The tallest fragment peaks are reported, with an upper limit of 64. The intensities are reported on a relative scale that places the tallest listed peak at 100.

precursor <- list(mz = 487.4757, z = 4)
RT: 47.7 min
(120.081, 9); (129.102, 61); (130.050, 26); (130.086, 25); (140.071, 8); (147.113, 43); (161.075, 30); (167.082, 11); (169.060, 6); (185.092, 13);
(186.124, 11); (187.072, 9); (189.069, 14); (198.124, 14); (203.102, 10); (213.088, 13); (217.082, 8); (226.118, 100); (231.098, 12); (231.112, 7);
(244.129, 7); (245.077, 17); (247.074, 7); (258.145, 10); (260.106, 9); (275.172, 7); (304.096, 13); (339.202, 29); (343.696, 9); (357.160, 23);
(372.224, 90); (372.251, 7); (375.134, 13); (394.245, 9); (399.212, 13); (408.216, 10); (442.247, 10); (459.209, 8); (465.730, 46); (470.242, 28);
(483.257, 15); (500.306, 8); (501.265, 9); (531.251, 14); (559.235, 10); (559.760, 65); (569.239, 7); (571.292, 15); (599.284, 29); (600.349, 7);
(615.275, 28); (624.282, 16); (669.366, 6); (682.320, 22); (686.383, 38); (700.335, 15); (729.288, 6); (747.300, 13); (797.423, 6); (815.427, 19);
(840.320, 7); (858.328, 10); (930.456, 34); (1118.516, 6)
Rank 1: LPQMETEGMDEGKEPQK
P(correct): 0.98
Formula: C80H131N21O31S2
Calculated monoisotopic mass: 1945.8761 Da
Mass error: -1.2 ppm
Matched intensity: 85%
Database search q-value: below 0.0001
Precursor neutral mass: 1945.874 Da
Residues the ladder does not order: P2-Q3, G12-K13
Explained peaks: 129.102 is y1-H2O, 130.086 is y1-NH3, 147.113 is y1, 161.075 is GM-CO internal, 169.060 is EG-H2O internal, 186.124 is GK internal, 187.072 is EG internal, 189.069 is GM internal, 198.124 is PQ-CO internal, 203.102 is ET-CO internal, 213.088 is ET-H2O internal, 217.082 is DE-CO internal, 226.118 is PQ internal, 231.098 is ET internal, 245.077 is DE internal, 247.074 is MD internal, 258.145 is y2-NH3, 260.106 is QM internal, 275.172 is y2, 304.096 is GMD internal, 339.202 is b3, 343.696 is y6 2+, 357.160 is PQM internal, 372.224 is y3, 399.212 is y7-H2O 2+, 408.216 is y7 2+, 442.247 is a4, 459.209 is y16 4+, 465.730 is y8 2+, 470.242 is b4, 483.257 is y4-H2O, 501.265 is y4, 531.251 is y9 2+, 559.760 is y10 2+, 571.292 is a5, 599.284 is b5, 615.275 is y11-H2O 2+, 624.282 is y11 2+, 682.320 is b6-H2O, 686.383 is y6, 700.335 is b6, 797.423 is y7-H2O, 815.427 is y7, 930.456 is y8, 1118.516 is y10

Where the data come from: Proteolysis: trypsin. MS/MS on Orbitrap Exploris 480, fragmentation by HCD.